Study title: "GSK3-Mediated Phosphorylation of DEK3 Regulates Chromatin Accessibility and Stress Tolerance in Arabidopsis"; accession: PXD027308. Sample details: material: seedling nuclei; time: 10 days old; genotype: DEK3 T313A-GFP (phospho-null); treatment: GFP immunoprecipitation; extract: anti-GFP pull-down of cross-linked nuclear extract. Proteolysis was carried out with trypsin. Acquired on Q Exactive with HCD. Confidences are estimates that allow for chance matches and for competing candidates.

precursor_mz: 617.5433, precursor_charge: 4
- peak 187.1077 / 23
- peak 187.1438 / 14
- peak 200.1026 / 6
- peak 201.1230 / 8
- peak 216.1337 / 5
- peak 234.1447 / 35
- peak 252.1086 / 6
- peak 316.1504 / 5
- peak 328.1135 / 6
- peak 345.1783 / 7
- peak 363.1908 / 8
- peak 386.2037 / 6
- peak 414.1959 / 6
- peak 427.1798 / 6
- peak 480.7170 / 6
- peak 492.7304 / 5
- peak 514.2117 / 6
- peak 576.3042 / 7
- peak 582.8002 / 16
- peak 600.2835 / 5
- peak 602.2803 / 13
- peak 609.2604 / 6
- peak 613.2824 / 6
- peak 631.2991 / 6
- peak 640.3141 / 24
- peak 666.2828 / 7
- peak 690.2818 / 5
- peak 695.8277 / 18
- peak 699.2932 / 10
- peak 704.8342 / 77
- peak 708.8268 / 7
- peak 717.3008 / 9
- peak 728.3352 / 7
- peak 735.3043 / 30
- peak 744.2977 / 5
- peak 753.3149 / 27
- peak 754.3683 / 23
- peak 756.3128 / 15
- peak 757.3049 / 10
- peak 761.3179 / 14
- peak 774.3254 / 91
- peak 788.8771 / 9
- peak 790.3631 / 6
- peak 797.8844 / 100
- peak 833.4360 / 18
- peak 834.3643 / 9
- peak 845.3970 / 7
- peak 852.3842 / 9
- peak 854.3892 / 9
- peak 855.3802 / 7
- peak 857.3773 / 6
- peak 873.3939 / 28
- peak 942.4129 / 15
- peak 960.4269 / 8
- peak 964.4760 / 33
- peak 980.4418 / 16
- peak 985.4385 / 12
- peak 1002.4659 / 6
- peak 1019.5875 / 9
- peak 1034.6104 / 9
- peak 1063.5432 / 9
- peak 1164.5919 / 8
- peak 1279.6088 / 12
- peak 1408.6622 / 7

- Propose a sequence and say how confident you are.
  * KEQTDDGVSVEDTVMKENVESK | 0.99

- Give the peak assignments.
  234.1447 y2
363.1908 y3
576.3042 y5
833.4360 y7
964.4760 y8
1063.5432 y9
1164.5919 y10
582.8002 y10²⁺
1279.6088 y11
640.3141 y11²⁺
1408.6622 y12
704.8342 y12²⁺
754.3683 y13²⁺
797.8844 y14²⁺
386.2037 b3
602.2803 b5
717.3008 b6
774.3254 b7
873.3939 b8
960.4269 b9
480.7170 b9²⁺
216.1337 y2-H2O
345.1783 y3-H2O
695.8277 y12-H2O²⁺
788.8771 y14-H2O²⁺
699.2932 b6-H2O
756.3128 b7-H2O
757.3049 b7-NH3
855.3802 b8-H2O
942.4129 b9-H2O
845.3970 a8
613.2824 prec-NH3⁴⁺
187.1077 internal VS
201.1230 internal TV
316.1504 internal SVE